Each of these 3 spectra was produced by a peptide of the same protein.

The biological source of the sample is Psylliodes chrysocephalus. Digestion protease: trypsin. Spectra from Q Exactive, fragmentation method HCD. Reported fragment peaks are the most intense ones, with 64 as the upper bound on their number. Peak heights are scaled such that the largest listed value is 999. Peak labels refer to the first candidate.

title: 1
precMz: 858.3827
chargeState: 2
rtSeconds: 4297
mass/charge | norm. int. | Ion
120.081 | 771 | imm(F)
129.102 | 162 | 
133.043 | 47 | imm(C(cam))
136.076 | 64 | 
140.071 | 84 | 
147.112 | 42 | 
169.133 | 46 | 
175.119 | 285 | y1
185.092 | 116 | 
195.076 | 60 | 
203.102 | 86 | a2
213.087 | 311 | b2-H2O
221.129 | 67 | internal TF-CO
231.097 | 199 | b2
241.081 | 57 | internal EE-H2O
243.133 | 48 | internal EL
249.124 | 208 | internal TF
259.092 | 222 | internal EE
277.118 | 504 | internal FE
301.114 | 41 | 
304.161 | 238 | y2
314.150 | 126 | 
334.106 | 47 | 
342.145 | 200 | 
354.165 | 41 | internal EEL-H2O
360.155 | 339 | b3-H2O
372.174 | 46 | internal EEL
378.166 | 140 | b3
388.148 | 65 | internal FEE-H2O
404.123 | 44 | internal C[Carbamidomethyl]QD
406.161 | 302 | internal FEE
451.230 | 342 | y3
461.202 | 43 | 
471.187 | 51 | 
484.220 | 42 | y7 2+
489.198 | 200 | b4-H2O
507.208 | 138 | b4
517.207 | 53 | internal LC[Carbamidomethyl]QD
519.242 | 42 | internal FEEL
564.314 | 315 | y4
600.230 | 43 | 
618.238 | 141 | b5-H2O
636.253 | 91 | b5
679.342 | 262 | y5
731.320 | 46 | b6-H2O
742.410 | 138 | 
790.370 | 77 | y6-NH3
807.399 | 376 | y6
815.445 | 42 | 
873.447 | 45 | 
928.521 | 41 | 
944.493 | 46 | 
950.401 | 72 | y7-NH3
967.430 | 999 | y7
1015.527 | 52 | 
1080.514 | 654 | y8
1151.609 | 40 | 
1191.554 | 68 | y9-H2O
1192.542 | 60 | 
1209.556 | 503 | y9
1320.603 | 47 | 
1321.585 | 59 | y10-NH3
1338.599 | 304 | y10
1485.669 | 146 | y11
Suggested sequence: ETFEELC[Carbamidomethyl]QDLFER, 0.99

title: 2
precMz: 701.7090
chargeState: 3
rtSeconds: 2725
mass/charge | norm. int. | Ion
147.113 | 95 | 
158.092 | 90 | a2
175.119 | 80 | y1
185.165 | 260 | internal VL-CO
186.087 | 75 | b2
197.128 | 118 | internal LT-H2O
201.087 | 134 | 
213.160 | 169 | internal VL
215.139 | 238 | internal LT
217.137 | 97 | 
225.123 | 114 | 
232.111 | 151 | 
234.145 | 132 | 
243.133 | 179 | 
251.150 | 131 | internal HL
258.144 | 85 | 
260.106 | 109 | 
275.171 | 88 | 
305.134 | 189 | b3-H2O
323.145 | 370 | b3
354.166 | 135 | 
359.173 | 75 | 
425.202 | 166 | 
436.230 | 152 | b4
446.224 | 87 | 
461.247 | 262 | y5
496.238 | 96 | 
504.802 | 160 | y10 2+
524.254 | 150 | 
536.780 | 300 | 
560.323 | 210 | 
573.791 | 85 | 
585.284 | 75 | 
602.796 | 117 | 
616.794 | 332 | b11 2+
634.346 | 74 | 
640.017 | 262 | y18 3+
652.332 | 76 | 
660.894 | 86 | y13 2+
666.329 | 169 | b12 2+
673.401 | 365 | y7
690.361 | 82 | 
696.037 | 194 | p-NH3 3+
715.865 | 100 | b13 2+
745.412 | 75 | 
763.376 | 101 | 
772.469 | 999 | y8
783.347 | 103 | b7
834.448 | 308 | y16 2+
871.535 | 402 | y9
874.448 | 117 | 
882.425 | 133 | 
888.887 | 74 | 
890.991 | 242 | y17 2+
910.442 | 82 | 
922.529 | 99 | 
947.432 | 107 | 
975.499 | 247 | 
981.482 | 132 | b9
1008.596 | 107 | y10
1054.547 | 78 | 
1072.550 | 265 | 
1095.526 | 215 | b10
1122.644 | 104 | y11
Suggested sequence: NAHLTMDVVNHVVLVGAGTR, 0.99

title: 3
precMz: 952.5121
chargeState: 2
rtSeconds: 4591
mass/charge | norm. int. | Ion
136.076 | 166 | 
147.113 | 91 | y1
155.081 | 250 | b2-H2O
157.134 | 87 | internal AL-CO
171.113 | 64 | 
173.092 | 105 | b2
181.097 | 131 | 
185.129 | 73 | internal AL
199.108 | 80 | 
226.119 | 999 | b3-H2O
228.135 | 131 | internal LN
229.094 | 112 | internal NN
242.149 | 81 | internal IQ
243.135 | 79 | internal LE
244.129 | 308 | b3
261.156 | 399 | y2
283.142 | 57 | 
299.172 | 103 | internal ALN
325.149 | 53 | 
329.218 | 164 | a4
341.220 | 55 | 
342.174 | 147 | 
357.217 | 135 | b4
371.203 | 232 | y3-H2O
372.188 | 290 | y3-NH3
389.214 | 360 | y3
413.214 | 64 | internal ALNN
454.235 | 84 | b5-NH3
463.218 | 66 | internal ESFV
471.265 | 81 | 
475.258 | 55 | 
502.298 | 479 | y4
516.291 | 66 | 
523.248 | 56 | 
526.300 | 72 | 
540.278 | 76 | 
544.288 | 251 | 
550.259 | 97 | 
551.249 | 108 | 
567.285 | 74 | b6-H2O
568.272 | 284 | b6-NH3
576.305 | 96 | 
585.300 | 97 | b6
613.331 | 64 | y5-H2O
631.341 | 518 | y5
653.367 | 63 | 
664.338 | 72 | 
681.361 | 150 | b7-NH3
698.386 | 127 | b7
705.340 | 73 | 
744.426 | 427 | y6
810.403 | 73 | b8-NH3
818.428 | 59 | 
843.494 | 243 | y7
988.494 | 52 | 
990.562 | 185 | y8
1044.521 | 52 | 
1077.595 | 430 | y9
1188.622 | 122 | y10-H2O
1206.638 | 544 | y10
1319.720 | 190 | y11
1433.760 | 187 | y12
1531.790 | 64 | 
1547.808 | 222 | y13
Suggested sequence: ATALNNLESFVIEIQNK, 0.99

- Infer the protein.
  Hypoxia up-regulated protein 1 (PSYICH_LOCUS4985, A0A9P0CK86).

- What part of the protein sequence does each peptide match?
  ETFEELCQDLFER (337-349), NAHLTMDVVNHVVLVGAGTR (360-379), ATALNNLESFVIEIQNK (683-699).

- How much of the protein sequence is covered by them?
  They cover 50 of 930 residues (5%).